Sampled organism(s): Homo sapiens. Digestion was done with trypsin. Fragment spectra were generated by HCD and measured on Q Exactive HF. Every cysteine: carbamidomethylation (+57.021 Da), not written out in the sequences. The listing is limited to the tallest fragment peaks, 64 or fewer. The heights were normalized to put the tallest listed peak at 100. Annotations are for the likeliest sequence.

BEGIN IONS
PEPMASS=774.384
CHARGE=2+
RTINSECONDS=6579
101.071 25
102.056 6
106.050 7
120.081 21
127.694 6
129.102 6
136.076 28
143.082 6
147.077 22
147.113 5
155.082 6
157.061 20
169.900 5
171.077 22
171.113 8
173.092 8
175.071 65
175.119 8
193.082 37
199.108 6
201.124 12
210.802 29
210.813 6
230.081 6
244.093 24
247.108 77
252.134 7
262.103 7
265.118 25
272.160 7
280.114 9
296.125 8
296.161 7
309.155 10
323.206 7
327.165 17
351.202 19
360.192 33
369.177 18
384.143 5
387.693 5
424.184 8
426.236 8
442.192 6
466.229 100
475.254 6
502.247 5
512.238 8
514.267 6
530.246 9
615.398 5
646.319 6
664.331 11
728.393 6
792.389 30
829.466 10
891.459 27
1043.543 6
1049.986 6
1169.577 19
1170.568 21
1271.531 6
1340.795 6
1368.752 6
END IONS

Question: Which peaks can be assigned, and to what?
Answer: 101.071 Q immonium | 106.050 y_1 | 136.076 Y immonium | 175.071 y_2-H2O | 193.082 y_2 | 247.108 b_2-H2O | 252.134 int(PPG) | 262.103 y_3-H2O | 265.118 b_2 | 280.114 y_3 | 309.155 int(PTQ-H2O) | 327.165 int(PTQ) | 351.202 int(PPGV) | 360.192 b_3-H2O | 369.177 int(PGVD) | 426.236 int(PTQV) | 442.192 int(DPTQ) | 466.229 int(PPGVD) | 475.254 b_4 | 728.393 b_7 | 1169.577 b_11 | 1170.568 y_12

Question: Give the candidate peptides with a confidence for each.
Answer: YTLPPGVDPTQVSSS
Match confidence: very strong, 99%

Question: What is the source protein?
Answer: Heat shock protein beta-1 (HSPB1, P04792), residues 142 to 156.

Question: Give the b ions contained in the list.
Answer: b2, b4, b7 and b11.